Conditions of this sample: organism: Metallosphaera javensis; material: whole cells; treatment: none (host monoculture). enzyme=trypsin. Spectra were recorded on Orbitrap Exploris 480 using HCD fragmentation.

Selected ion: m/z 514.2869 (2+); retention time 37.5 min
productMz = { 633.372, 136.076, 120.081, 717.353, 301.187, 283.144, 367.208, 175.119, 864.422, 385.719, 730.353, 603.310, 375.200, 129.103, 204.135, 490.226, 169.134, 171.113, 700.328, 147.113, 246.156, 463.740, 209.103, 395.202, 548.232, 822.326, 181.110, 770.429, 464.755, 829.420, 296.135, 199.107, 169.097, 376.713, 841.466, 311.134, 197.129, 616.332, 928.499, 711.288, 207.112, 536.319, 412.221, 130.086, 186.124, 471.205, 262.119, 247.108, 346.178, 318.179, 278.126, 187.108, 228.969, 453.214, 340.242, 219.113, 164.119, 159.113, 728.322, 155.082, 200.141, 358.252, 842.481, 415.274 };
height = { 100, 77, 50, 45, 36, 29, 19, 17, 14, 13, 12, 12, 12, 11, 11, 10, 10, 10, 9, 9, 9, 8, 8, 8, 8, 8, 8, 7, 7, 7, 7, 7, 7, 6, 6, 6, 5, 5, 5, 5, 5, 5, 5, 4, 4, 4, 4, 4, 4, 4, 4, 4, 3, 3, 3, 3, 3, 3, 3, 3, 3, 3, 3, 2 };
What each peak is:
mz,ion
175.119,y1
536.319,y4
633.372,y5
770.429,y6
385.719,y6^2
841.466,y7
928.499,y8
464.755,y8^2
187.108,b2
395.202,b4
376.713,y6-H2O^2
169.097,b2-H2O
159.113,a2
367.208,a4
278.126,internal SAH-H2O
296.135,internal SAH
346.178,internal PFT
120.081,imm(F)
Peptide matches:
1. VSAHPFTIR | 0.99
Precursor mass error: -1.8 ppm | Backbone bonds with an ion: 6 of 8 | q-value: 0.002